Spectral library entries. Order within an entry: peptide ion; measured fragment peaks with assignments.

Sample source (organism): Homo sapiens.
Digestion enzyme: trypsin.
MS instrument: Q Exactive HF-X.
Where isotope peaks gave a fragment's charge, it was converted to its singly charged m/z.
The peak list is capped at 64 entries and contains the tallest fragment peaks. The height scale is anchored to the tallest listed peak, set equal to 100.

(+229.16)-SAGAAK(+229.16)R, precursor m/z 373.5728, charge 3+
110.071   1.8
112.087   4.6 imm. R-NH3
113.071   1.2
115.087   2.8
116.071   3.1
132.057   1.3
134.076   1.7
158.093   4.8 y1-NH3+
159.077   1.2
173.150   1.6
175.119   25.4 y1+
176.160   1.1
186.153   1.5
188.160   1.8
214.900   1.7
230.171   28.8 whole tag
285.010   2.0
286.010   5.3
287.007   6.8
288.006   9.6
289.208   1.6 a1+
304.019   1.6
306.018   1.4
313.244   1.2
317.203   5.5 b1+
331.219   1.2
356.070   5.2
358.068   7.2
386.260   1.5
388.240   5.2 b2+
429.302   1.7
445.258   14.7 b3+
445.776   4.6
472.345   2.5
480.794   6.2
482.298   17.8
488.304   4.7 a4+
515.351   5.6 y2-NH3+
516.299   15.6 b4+
543.382   2.1
586.388   5.9 y3-NH3+
587.336   4.1 b5+
604.363   5.5
674.451   1.5 y4+
714.447   3.1 y5-NH3+
731.472   3.0 y5+
734.425   1.2
785.483   1.5 y6-NH3+
787.422   1.4
792.447   1.8
802.453   2.0
802.510   7.0 y6+
804.450   8.0
808.477   6.4
810.469   7.3
916.599   11.1 a6+
943.552   4.2
944.595   10.2 b6+
946.561   8.9
961.578   37.7
964.588   36.2
991.583   2.6
1022.613   3.2
1118.706   100.0 prec+
Chance of being right: 0.99